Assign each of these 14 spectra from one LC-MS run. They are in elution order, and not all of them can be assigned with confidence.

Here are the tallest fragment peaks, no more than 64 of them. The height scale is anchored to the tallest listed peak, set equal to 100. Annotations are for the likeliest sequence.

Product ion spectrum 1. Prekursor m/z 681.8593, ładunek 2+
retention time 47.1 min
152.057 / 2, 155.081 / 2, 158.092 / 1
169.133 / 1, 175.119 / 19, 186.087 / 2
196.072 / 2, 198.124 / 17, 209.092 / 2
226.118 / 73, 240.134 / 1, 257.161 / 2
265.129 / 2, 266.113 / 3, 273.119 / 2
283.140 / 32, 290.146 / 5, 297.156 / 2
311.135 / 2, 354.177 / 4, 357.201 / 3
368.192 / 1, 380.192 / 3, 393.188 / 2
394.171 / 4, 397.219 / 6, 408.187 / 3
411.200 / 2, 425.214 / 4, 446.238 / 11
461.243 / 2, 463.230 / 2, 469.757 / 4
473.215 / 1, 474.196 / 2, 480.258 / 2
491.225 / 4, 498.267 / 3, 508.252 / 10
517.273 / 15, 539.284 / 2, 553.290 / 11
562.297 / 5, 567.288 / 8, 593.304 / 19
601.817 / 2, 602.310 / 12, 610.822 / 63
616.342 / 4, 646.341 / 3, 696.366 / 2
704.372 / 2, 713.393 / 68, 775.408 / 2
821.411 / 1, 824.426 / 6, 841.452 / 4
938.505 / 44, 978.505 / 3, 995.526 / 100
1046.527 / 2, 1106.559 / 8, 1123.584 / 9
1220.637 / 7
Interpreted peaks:
m/z 175.119: y1
m/z 290.146: y2
m/z 446.238: y4
m/z 517.273: y5
m/z 616.342: y6
m/z 713.393: y7
m/z 357.201: y7++
m/z 841.452: y8
m/z 938.505: y9
m/z 469.757: y9++
m/z 995.526: y10
m/z 498.267: y10++
m/z 1123.584: y11
m/z 562.297: y11++
m/z 1220.637: y12
m/z 610.822: y12++
m/z 646.341: y13++
m/z 240.134: b3
m/z 368.192: b4
m/z 425.214: b5
m/z 158.092: y1-NH3
m/z 273.119: y2-NH3
m/z 696.366: y7-NH3
m/z 824.426: y8-NH3
m/z 461.243: y9-NH3++
m/z 978.505: y10-NH3
m/z 1106.559: y11-NH3
m/z 553.290: y11-H2O++
m/z 601.817: y12-H2O++
m/z 602.310: y12-NH3++
m/z 408.187: b5-NH3
m/z 397.219: a5
m/z 155.081: internal GP
m/z 186.087: internal QG
m/z 198.124: internal PQ-CO
m/z 226.118: internal PQ
m/z 283.140: internal PQG
m/z 297.156: internal APQ
m/z 354.177: internal APQG
m/z 380.192: internal PQGP
m/z 411.200: internal QGPQ
m/z 508.252: internal PQGPQ
m/z 539.284: internal PVAGVD
Ranked matches:
  AAPQGPQPVAGVDR [99%]
Theoretical neutral mass: 1361.7052 Da
Matched intensity: 90%

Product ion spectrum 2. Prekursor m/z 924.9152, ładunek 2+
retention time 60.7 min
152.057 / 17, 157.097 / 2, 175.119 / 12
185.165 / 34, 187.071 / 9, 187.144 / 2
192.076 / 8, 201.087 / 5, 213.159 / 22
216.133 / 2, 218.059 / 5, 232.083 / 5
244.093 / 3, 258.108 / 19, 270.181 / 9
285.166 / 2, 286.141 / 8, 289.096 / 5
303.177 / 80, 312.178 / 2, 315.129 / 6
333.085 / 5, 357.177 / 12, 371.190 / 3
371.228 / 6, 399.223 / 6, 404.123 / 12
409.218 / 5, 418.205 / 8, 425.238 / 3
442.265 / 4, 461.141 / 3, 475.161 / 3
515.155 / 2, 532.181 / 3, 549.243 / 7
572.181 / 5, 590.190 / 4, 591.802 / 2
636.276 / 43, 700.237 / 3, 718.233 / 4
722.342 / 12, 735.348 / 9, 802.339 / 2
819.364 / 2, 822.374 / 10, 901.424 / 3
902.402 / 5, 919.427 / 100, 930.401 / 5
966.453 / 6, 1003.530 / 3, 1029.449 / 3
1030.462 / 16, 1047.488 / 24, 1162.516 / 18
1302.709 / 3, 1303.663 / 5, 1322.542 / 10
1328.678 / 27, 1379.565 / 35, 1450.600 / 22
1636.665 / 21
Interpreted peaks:
m/z 175.119: y1
m/z 303.177: y2
m/z 418.205: y3
m/z 549.243: y4
m/z 636.276: y5
m/z 735.348: y6
m/z 822.374: y7
m/z 919.427: y8
m/z 1047.488: y9
m/z 1162.516: y10
m/z 1322.542: y11
m/z 1379.565: y12
m/z 1450.600: y13
m/z 1636.665: y15
m/z 213.159: b2
m/z 270.181: b3
m/z 399.223: b4
m/z 802.339: b8
m/z 930.401: b9
m/z 285.166: y2-H2O
m/z 901.424: y8-H2O
m/z 902.402: y8-NH3
m/z 1030.462: y9-NH3
m/z 185.165: a2
m/z 371.228: a4
m/z 157.097: internal VG
m/z 187.071: internal GE
m/z 201.087: internal EA
m/z 218.059: internal GC(cam)
m/z 244.093: internal DQ
m/z 258.108: internal GEA
m/z 286.141: internal VGE
m/z 289.096: internal AGC(cam)
m/z 315.129: internal GEAG
m/z 333.085: internal GC(cam)D
m/z 357.177: internal VGEA
m/z 371.190: internal PSVS
m/z 404.123: internal C(cam)DQ
m/z 461.141: internal GC(cam)DQ
Ranked matches:
  IVGEAGC(cam)DQPSVSMDQR [99%]
Theoretical neutral mass: 1847.8142 Da
Matched intensity: 82%

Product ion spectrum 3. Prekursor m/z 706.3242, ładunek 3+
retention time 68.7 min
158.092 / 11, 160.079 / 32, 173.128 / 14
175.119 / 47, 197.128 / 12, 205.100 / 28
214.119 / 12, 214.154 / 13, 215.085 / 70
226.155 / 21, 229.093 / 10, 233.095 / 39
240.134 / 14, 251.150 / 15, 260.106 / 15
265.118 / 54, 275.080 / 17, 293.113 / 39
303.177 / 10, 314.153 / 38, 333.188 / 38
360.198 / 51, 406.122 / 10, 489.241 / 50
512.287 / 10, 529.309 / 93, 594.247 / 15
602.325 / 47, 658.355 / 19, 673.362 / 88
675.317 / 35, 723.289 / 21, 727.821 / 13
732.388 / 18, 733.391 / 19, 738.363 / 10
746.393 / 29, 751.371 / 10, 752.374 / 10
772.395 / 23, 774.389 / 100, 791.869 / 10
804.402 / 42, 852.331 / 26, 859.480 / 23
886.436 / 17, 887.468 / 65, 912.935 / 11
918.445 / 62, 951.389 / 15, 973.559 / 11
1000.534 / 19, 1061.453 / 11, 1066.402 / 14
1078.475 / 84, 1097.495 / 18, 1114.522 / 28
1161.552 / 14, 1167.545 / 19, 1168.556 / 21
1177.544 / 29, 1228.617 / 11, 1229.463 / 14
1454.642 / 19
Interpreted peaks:
m/z 175.119: y1
m/z 303.177: y2
m/z 594.247: y4
m/z 723.289: y5
m/z 852.331: y6
m/z 1454.642: y11
m/z 727.821: y11++
m/z 791.869: y12++
m/z 912.935: y14++
m/z 293.113: b2
m/z 158.092: y1-NH3
m/z 265.118: a2
Ranked matches:
  YELEKPKYDVEEC(cam)MQR [99%]
Theoretical neutral mass: 2115.9605 Da
Matched intensity: 15%
Probably mixed in: MTVC(cam)NMAIEGGAR (2+), giving b2 233.095, y4 360.198, y5 489.241, y6 602.325, y7 673.362, y8 804.402, y9 918.445, y10 1078.475, y11 1177.544

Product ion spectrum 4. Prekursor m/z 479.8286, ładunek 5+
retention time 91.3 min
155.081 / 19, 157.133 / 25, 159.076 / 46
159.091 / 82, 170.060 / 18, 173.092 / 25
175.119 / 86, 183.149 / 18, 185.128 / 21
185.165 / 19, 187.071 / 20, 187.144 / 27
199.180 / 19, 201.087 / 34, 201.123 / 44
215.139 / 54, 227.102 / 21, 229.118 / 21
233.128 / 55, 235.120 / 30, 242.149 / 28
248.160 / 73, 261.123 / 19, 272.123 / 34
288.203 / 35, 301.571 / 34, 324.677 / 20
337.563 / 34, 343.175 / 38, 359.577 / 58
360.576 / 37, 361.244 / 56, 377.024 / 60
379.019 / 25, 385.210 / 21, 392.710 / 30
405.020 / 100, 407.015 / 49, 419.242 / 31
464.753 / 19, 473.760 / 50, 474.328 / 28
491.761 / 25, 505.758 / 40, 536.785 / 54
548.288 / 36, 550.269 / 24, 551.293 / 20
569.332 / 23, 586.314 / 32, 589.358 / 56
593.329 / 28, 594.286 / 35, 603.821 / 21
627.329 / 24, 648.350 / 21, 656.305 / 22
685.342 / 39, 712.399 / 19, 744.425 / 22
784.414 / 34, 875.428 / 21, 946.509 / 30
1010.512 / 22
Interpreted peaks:
m/z 175.119: y1
m/z 419.242: y3
m/z 548.288: y4
m/z 685.342: y5
m/z 343.175: y5++
m/z 229.118: y5+++
m/z 784.414: y6
m/z 392.710: y6++
m/z 1010.512: y8
m/z 505.758: y8++
m/z 594.286: y14+++
m/z 656.305: y15+++
m/z 215.139: a2
m/z 159.091: Imm-W
Ranked matches:
  IEDAWDEHFKNPEVHELMR [90%]
Theoretical neutral mass: 2394.1063 Da
Matched intensity: 26%

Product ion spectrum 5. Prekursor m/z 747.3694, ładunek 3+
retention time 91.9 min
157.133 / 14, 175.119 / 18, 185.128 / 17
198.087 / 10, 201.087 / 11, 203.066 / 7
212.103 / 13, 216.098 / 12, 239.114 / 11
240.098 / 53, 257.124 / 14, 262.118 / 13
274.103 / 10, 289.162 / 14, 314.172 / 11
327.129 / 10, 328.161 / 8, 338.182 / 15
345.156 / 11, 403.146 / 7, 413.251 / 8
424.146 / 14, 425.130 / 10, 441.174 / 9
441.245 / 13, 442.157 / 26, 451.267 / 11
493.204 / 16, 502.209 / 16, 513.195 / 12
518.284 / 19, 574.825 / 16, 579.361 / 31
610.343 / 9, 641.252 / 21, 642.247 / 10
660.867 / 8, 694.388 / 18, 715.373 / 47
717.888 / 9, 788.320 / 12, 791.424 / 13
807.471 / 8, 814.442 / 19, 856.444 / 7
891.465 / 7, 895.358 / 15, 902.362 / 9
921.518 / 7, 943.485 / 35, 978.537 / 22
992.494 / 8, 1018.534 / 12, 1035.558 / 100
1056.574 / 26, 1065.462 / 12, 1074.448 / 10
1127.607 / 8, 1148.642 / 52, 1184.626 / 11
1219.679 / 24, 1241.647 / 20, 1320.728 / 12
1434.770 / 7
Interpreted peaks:
m/z 175.119: y1
m/z 338.182: y2
m/z 451.267: y3
m/z 579.361: y4
m/z 694.388: y5
m/z 807.471: y6
m/z 921.518: y7
m/z 978.537: y8
m/z 1035.558: y9
m/z 518.284: y9++
m/z 1148.642: y10
m/z 574.825: y10++
m/z 1219.679: y11
m/z 610.343: y11++
m/z 1320.728: y12
m/z 660.867: y12++
m/z 1434.770: y13
m/z 717.888: y13++
m/z 791.424: y14++
m/z 891.465: y16++
m/z 992.494: y18++
m/z 257.124: b2
m/z 1018.534: y9-NH3
m/z 239.114: b2-H2O
m/z 240.098: b2-NH3
m/z 327.129: b3-NH3
m/z 441.174: b4-H2O
m/z 442.157: b4-NH3
m/z 513.195: b5-NH3
m/z 641.252: b6-H2O
m/z 788.320: b7-H2O
m/z 902.362: b8-H2O
m/z 1074.448: b10-H2O
m/z 157.133: internal AL-CO
m/z 185.128: internal AL
m/z 198.087: internal QS-H2O
m/z 201.087: internal AE
m/z 203.066: internal SD
m/z 216.098: internal QS
m/z 262.118: internal FN
m/z 274.103: internal SDA
m/z 403.146: internal SDAE
Ranked matches:
  QQSDAEFNTALGGNIDKIYR [99%]
Theoretical neutral mass: 2239.0869 Da
Matched intensity: 68%

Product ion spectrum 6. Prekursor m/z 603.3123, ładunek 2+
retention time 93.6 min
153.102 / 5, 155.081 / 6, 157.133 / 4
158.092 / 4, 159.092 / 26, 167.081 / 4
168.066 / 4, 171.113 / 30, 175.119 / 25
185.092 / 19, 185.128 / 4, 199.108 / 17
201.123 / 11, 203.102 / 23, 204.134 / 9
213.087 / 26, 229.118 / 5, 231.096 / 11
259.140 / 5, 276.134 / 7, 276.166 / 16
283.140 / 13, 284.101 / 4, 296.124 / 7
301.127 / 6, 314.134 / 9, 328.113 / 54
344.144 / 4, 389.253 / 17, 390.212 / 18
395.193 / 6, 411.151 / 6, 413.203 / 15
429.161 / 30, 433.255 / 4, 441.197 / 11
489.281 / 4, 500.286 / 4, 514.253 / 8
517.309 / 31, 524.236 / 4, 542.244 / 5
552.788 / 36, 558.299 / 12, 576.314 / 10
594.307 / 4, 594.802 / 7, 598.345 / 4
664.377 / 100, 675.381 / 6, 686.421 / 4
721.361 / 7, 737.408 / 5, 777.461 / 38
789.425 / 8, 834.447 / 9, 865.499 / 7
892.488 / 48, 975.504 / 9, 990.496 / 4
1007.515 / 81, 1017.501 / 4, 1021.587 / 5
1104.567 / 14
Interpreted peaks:
m/z 175.119: y1
m/z 276.166: y2
m/z 389.253: y3
m/z 517.309: y4
m/z 664.377: y5
m/z 777.461: y6
m/z 892.488: y7
m/z 1007.515: y8
m/z 1104.567: y9
m/z 552.788: y9++
m/z 199.108: b2
m/z 314.134: b3
m/z 429.161: b4
m/z 542.244: b5
m/z 158.092: y1-NH3
m/z 259.140: y2-NH3
m/z 500.286: y4-NH3
m/z 990.496: y8-NH3
m/z 296.124: b3-H2O
m/z 411.151: b4-H2O
m/z 524.236: b5-H2O
m/z 171.113: a2
m/z 514.253: a5
m/z 594.307: prec-H2O++
m/z 594.802: prec-NH3++
m/z 185.092: internal PD-CO
m/z 201.123: internal DI-CO
m/z 213.087: internal PD
m/z 229.118: internal DI
m/z 276.134: internal FQ
m/z 328.113: internal PDD
m/z 344.144: internal DDI
m/z 441.197: internal PDDI
Ranked matches:
  TPDDIFQLTR [99%]
Theoretical neutral mass: 1204.6088 Da
Matched intensity: 73%

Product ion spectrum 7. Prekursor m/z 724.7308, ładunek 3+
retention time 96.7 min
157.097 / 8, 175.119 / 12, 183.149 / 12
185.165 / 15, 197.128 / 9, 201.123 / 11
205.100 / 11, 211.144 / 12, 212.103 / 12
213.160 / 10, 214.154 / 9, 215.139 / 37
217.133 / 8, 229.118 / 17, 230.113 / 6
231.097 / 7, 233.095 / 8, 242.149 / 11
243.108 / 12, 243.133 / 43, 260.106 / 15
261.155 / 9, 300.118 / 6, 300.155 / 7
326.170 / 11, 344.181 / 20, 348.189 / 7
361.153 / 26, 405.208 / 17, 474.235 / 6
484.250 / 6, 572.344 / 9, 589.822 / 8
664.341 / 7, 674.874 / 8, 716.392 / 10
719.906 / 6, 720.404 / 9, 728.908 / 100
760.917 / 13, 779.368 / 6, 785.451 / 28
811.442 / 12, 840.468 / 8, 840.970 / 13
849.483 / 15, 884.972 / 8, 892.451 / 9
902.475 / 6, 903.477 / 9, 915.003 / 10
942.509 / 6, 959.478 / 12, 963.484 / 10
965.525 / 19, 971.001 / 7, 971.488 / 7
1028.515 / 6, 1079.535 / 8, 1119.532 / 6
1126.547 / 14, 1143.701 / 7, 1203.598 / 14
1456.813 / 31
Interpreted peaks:
m/z 261.155: y3
m/z 348.189: y4
m/z 405.208: y5
m/z 572.344: y11++
m/z 1456.813: y14
m/z 728.908: y14++
m/z 785.451: y15++
m/z 849.483: y16++
m/z 915.003: y17++
m/z 965.525: y18++
m/z 243.133: b2
m/z 344.181: b3
m/z 719.906: y14-H2O++
m/z 720.404: y14-NH3++
m/z 840.468: y16-H2O++
m/z 840.970: y16-NH3++
m/z 326.170: b3-H2O
m/z 215.139: a2
m/z 183.149: internal IP-CO
m/z 185.165: internal VI-CO
m/z 201.123: internal EV-CO
m/z 205.100: internal TM-CO
m/z 211.144: internal IP
m/z 213.160: internal VI
m/z 214.154: internal QI-CO
m/z 229.118: internal EV
m/z 231.097: internal ET
m/z 233.095: internal TM
m/z 242.149: internal QI
m/z 260.106: internal MQ
m/z 361.153: internal TMQ
m/z 474.235: internal TMQI
Ranked matches:
  IETMQIPTDKIREVIGSGGK [90%]
Theoretical neutral mass: 2171.1620 Da
Matched intensity: 67%

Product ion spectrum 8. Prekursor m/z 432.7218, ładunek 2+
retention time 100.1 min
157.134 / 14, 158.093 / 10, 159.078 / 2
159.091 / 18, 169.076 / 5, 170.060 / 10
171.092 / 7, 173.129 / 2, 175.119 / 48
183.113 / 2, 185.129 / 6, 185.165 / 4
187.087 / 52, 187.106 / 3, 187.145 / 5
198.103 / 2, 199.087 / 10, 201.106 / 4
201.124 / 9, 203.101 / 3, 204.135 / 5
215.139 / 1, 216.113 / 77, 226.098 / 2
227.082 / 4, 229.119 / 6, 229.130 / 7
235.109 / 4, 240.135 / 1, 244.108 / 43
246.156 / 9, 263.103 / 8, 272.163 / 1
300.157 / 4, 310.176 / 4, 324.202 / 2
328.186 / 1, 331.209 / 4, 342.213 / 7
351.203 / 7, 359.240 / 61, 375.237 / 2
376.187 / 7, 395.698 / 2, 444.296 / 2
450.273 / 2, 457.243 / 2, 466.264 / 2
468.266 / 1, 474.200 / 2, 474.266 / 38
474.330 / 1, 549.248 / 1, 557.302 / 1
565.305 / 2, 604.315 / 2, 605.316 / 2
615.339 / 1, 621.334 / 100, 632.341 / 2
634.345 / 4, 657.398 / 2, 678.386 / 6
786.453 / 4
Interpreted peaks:
m/z 175.119: y1
m/z 246.156: y2
m/z 359.240: y3
m/z 474.266: y4
m/z 621.334: y5
m/z 244.108: b2
m/z 158.093: y1-NH3
m/z 229.130: y2-NH3
m/z 342.213: y3-NH3
m/z 457.243: y4-NH3
m/z 395.698: y6-NH3++
m/z 226.098: b2-H2O
m/z 216.113: a2
m/z 157.134: internal LA-CO
m/z 185.129: internal LA
m/z 201.124: internal DL-CO
m/z 229.119: internal DL
m/z 235.109: internal FD-CO
m/z 263.103: internal FD
m/z 300.157: internal DLA
m/z 376.187: internal FDL
m/z 159.091: Imm-W
Ranked matches:
  GWFDLAR [99%]
Theoretical neutral mass: 863.4290 Da
Matched intensity: 73%

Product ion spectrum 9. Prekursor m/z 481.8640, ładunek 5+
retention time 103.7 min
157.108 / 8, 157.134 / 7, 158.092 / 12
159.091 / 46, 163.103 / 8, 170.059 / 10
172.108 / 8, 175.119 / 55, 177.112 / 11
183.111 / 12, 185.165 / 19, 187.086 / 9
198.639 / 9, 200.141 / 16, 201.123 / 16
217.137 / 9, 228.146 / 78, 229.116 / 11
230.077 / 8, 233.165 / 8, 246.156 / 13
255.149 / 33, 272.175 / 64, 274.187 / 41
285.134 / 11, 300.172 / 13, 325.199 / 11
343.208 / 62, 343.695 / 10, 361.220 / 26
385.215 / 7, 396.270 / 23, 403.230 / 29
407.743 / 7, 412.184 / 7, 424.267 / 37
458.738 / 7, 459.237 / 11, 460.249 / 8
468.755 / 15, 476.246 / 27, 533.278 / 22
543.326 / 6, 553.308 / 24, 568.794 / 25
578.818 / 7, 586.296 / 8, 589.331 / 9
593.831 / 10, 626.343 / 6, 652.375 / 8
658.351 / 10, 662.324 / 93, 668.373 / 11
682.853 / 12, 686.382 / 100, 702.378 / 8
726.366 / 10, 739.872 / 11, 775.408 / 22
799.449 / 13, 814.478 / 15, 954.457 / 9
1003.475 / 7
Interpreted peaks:
m/z 175.119: y1
m/z 274.187: y2
m/z 403.230: y3
m/z 589.331: y5
m/z 686.382: y6
m/z 343.695: y6++
m/z 814.478: y7
m/z 407.743: y7++
m/z 578.818: y10++
m/z 228.146: b2
m/z 325.199: b3
m/z 163.103: b3++
m/z 424.267: b4
m/z 553.308: b5
m/z 652.375: b6
m/z 799.449: b7
m/z 468.755: b8++
m/z 533.278: b9++
m/z 568.794: b10++
m/z 682.853: b12++
m/z 739.872: b13++
m/z 157.108: y1-H2O
m/z 158.092: y1-NH3
m/z 385.215: y3-H2O
m/z 396.270: a4
m/z 201.123: internal VE-CO
m/z 229.116: internal VE
m/z 230.077: internal DN
m/z 285.134: internal FH
Ranked matches:
  RAPVEVFHEALDNIKPSVEVR [99%]
Theoretical neutral mass: 2404.2863 Da
Matched intensity: 50%
Probably mixed in: WLWDVSR (2+), giving b2 300.172, y3 361.220, y4 476.246, y5 662.324, y6 775.408

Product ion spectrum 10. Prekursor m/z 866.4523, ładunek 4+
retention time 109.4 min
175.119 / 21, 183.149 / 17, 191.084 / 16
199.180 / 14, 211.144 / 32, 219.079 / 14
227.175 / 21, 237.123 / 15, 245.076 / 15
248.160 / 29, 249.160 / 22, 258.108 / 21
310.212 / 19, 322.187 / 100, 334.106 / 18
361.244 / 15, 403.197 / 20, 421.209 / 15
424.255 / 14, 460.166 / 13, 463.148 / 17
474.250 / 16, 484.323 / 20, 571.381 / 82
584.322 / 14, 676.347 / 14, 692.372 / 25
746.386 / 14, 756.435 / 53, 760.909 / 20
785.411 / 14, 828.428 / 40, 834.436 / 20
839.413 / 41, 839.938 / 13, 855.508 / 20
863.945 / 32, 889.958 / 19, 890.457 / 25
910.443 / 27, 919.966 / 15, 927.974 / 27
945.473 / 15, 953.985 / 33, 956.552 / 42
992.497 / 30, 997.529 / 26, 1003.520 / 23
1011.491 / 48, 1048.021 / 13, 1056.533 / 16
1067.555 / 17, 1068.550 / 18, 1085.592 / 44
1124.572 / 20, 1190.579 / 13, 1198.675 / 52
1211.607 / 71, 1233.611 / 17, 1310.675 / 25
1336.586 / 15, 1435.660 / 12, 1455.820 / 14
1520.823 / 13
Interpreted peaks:
m/z 175.119: y1
m/z 322.187: y2
m/z 692.372: y12++
m/z 828.428: y15++
m/z 863.945: y16++
m/z 927.974: y17++
m/z 992.497: y18++
m/z 1056.533: y19++
m/z 227.175: b2
m/z 997.529: b11
m/z 1068.550: y9-H2O
m/z 1048.021: y19-NH3++
m/z 199.180: a2
m/z 258.108: internal GAE
Ranked matches:
  LLVGGTQAGAEVAALQEQASNAPVTVEPARPDFR [90%]
Theoretical neutral mass: 3461.7903 Da
Matched intensity: 25%
Probably mixed in: LYGSILETVGNTPVIR (2+), giving b4 421.209, y4 484.323, y7 756.435, y8 855.508, y9 956.552, y10 1085.592, y11 1198.675, y14 1455.820

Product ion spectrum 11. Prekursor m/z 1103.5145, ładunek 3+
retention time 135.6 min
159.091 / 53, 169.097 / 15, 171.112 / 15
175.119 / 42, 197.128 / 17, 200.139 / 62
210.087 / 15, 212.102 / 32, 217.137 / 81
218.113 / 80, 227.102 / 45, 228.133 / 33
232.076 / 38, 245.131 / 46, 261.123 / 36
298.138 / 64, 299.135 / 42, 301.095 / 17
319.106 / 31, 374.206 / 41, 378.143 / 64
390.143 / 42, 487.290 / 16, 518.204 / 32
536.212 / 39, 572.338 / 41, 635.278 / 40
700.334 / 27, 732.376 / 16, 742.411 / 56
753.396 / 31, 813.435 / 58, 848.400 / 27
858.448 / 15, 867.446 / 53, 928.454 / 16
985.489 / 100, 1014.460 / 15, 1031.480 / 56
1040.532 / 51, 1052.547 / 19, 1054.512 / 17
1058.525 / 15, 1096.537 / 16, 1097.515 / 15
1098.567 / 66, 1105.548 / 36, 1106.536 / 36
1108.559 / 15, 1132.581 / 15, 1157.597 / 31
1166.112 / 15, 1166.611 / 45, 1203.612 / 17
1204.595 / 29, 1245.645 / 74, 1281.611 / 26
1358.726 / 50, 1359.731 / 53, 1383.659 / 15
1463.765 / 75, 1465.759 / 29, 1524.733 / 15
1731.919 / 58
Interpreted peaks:
m/z 218.113: y2
m/z 378.143: y3
m/z 536.212: y5
m/z 635.278: y6
m/z 1031.480: b9
m/z 700.334: b13++
m/z 1106.536: b20++
m/z 518.204: y5-H2O
m/z 1014.460: b9-NH3
m/z 159.091: Imm-W
Ranked matches:
  MTGKIEEQNPEAALGWVTQQYEGLVGTC(cam)AQ [60%]
  none of these [40%]
Probably mixed in: MIETPYLLFLGDAPDQLAAK (2+), giving b2 245.131, y7 742.411, y10 985.489, y12 1245.645, y13 1358.726, y16 1731.919

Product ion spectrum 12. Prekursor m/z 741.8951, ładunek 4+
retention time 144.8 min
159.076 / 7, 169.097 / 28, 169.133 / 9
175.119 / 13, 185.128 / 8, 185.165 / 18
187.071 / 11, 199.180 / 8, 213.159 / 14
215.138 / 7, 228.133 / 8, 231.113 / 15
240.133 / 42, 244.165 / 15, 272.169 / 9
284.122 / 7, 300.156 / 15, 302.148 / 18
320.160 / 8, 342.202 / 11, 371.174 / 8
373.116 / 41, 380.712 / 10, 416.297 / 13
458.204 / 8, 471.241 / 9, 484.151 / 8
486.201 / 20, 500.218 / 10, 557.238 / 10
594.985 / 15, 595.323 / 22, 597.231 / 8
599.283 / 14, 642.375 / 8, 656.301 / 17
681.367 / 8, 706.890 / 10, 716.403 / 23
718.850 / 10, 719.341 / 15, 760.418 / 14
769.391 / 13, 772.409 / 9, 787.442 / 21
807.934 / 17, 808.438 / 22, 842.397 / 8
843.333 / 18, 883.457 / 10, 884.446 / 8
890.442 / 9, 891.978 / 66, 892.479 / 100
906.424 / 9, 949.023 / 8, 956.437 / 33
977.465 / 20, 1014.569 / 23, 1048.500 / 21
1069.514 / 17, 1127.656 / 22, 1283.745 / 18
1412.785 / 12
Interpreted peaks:
m/z 416.297: y3
m/z 716.403: y6
m/z 787.442: y7
m/z 1014.569: y9
m/z 1127.656: y10
m/z 1283.745: y12
m/z 642.375: y12++
m/z 1412.785: y13
m/z 706.890: y13++
m/z 772.409: y14++
m/z 807.934: y15++
m/z 891.978: y17++
m/z 594.985: y17+++
m/z 213.159: b2
m/z 342.202: b3
m/z 471.241: b4
m/z 956.437: b8
m/z 1069.514: b9
m/z 883.457: y17-NH3++
m/z 185.165: a2
m/z 240.133: internal PAA
m/z 371.174: internal PAAM
m/z 373.116: internal PC(cam)D
m/z 486.201: internal PC(cam)DI
m/z 500.218: internal PAAME
m/z 557.238: internal PAAMEG
m/z 599.283: internal PC(cam)DIL
m/z 595.323: y17+++ iso1
m/z 808.438: y15++ iso1
m/z 892.479: y17++ iso1
Ranked matches:
  VLEEPC(cam)DILIPAAMEGVINLANADRIK [99%]
Theoretical neutral mass: 2963.5460 Da
Matched intensity: 62%

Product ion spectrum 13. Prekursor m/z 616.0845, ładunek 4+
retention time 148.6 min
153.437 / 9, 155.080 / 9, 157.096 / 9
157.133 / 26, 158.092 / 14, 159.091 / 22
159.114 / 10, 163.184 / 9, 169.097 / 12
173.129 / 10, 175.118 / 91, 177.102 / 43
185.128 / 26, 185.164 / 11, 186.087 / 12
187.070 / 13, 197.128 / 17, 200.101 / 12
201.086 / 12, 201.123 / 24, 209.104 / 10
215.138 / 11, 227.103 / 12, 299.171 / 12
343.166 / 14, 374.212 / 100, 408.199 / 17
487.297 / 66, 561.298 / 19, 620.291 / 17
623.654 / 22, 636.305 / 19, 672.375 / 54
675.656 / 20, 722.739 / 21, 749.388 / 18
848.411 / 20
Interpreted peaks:
m/z 175.118: y1
m/z 374.212: y4
m/z 487.297: y5
m/z 672.375: y7
m/z 200.101: b3
m/z 408.199: b5
m/z 636.305: b7
m/z 749.388: b8
m/z 158.092: y1-NH3
m/z 157.133: internal AI-CO
m/z 185.128: internal AI
m/z 186.087: internal GQ
m/z 209.104: internal AH
m/z 299.171: internal LGQ
Ranked matches:
  GAAHAIDILQKDIESNLGQLGAAR [90%]
Theoretical neutral mass: 2460.3085 Da
Matched intensity: 57%

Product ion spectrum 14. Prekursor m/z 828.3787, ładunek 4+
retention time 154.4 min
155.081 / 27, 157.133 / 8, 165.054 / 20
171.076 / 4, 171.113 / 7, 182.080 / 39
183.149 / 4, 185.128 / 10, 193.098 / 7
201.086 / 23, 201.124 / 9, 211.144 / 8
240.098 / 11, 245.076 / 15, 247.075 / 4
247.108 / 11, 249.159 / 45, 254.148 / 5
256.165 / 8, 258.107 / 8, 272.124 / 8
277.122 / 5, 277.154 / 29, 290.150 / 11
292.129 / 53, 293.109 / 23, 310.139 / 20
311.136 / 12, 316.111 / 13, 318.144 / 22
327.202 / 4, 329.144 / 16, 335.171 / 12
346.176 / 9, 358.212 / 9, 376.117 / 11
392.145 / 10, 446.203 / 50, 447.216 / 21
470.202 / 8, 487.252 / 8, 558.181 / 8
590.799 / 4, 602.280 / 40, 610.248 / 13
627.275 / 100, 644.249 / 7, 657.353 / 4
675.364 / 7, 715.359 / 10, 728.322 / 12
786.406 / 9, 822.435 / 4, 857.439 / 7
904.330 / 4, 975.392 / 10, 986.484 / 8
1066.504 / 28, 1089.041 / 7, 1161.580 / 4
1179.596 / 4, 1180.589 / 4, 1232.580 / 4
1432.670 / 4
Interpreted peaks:
m/z 182.080: y1
m/z 310.139: y2
m/z 627.275: y5
m/z 728.322: y6
m/z 277.154: b2
m/z 675.364: b6
m/z 822.435: b7
m/z 1066.504: b9
m/z 1179.596: b10
m/z 292.129: y2-H2O
m/z 293.109: y2-NH3
m/z 610.248: y5-NH3
m/z 346.176: b3-H2O
m/z 657.353: b6-H2O
m/z 1161.580: b10-H2O
m/z 249.159: a2
m/z 256.165: internal IAA
m/z 272.124: internal AAE
m/z 311.136: internal AEQ-H2O
m/z 316.111: internal DEA
m/z 318.144: internal PGY
m/z 329.144: internal AEQ
m/z 358.212: internal PLF
m/z 376.117: internal EMD
m/z 392.145: internal FED
m/z 446.203: internal PGYQ
m/z 487.252: internal PLFE
m/z 602.280: internal PLFED
m/z 715.359: internal PLFEDI
m/z 1180.589: b10 iso1
Ranked matches:
  YLSTPLFEDIAAEMDEAEQALSASTPGYQY [90%]
Theoretical neutral mass: 3309.4911 Da
Matched intensity: 66%

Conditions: Species listed for the study: Alteromonas macleodii and Ruegeria pomeroyi DSS-3. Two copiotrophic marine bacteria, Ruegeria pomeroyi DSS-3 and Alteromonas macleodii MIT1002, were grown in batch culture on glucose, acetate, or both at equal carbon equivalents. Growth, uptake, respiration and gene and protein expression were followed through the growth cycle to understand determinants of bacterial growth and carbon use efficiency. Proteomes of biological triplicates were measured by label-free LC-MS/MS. Sample conditions: strain: DSS-3; material: cells; medium: glucose + acetate. Digestion: trypsin. MS instrument: Orbitrap Fusion.